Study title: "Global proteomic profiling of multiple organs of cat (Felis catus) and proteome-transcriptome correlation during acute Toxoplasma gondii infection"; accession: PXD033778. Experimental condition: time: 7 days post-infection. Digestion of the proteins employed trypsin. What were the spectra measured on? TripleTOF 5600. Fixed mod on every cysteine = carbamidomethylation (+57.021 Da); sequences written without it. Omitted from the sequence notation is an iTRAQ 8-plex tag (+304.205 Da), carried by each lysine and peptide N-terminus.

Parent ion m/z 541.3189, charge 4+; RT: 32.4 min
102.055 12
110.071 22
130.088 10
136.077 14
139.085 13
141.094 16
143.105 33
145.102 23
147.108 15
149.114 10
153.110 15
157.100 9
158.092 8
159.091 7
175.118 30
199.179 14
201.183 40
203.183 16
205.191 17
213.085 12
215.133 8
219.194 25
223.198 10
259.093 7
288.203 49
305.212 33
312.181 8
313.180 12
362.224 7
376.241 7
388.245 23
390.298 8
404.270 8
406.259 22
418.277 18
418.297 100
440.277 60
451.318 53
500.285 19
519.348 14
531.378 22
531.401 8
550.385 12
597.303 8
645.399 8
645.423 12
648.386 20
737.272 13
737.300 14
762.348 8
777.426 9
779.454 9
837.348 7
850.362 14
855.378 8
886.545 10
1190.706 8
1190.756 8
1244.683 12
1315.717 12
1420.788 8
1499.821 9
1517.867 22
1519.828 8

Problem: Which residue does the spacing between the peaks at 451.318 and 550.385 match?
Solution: The step is 99.067; valine (V) has residue mass 99.068 and matches it.

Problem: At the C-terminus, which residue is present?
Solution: That is lysine (K).

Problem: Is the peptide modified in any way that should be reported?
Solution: Nope.

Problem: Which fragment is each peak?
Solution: 451.318 is y1, 550.385 is y2, 1190.756 is y7, 1420.788 is y9, 1517.867 is y10, 418.297 is b1, 531.378 is b2, 645.423 is b3, 1499.821 is b10, 388.245 is y4-NH3(2+), 390.298 is a1, 597.303 is int(PDDLR), 102.055 is imm E, 305.212 is cleaved tag

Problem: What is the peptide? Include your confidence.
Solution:
1. LLNPDDLREEIVK (confidence 0.99)

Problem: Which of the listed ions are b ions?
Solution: b1, b2, b3 and b10.

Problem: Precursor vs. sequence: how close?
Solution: -4.8 ppm, based on a calculated m/z of 541.3215.